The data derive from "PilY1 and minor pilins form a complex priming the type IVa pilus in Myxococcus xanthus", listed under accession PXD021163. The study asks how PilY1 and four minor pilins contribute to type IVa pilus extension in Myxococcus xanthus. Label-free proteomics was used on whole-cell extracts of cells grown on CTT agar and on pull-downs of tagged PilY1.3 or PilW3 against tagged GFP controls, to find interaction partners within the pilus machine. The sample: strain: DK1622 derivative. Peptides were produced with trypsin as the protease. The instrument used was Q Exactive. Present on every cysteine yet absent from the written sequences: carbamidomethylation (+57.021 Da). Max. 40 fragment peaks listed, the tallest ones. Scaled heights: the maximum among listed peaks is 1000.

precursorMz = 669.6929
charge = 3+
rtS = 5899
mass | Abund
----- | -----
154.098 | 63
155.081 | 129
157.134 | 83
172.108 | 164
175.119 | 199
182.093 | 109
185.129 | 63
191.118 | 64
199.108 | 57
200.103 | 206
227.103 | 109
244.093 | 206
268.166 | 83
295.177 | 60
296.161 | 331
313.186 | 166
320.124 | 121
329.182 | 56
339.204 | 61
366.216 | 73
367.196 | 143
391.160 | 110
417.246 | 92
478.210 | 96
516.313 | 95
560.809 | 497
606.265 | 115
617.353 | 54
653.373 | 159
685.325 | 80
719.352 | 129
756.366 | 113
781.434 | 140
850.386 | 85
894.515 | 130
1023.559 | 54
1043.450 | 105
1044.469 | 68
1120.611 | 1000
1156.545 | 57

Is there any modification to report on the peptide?
No, nothing to report.

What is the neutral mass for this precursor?
Evaluating 3 × (m/z − 1.00728) gives 2006.057 Da.

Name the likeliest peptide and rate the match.
QALAFGDALPELQHVLER [0.99]

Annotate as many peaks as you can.
157.134: int(AL-CO), 172.108: a2, 175.119: y1, 182.093: b2-H2O, 185.129: int(AL), 199.108: int(PE-CO), 200.103: b2, 227.103: int(PE), 244.093: int(GDA), 295.177: b3-H2O, 296.161: b3-NH3, 313.186: b3, 320.124: int(FGD), 366.216: b4-H2O, 367.196: b4-NH3, 391.160: int(AFGD), 417.246: y3, 516.313: y4, 560.809: y9^2+, 617.353: y10^2+, 653.373: y5, 685.325: b7-H2O, 756.366: b8-H2O, 781.434: y6, 894.515: y7, 1023.559: y8, 1120.611: y9
Likely interfering peptide: HLGWYEAADLMIQGMDR [z=3] - 478.210: y4, 606.265: y5, 719.352: y6, 850.386: y7, 1156.545: b10